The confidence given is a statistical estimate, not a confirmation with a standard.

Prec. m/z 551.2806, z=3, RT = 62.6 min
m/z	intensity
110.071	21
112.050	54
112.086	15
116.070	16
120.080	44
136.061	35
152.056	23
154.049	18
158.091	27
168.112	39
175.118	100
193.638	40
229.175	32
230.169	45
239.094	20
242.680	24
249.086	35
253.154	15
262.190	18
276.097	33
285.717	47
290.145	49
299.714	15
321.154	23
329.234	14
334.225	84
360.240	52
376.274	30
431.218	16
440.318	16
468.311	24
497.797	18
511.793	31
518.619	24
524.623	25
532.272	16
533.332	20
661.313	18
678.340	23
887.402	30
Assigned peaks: 175.12: y1 +R, 290.15: y2 +D, 532.27: y4 +LE, 661.31: y5 +E, 887.40: y7 +PE, 193.64: b1^2 +[TMT6plex]-R, 299.71: b3^2 +VL, 158.09: y1-NH3, 468.31: b2-NH3, 334.23: b4-H3PO4^2, 511.79: b7-H3PO4^2, 518.62: precursor-H3PO4^3, 112.09: imm. R-NH3, 230.17: whole tag
Hits:
#1 [TMT6plex]-RVLS[Phospho]PEELEDR	very high
PTMs: a TMT 6/10/11-plex tag on the N-terminus and phosphorylation on S4; Molecular formula: C64[13C]4H116N18[15N]O26P; Precursor error: +1.1 ppm; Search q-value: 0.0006; Source protein: Chromodomain-helicase-DNA-binding protein 1-like (CHD1L, Q86WJ1); Organism: Homo sapiens; Observed mass: 1650.820 Da; Order taken from the database: V2-L3, P5-E6, L8-E9

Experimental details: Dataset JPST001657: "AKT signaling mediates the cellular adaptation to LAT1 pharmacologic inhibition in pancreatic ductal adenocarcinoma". Species: Homo sapiens. The proteins were cleaved with trypsin. MS instrument: Q Exactive.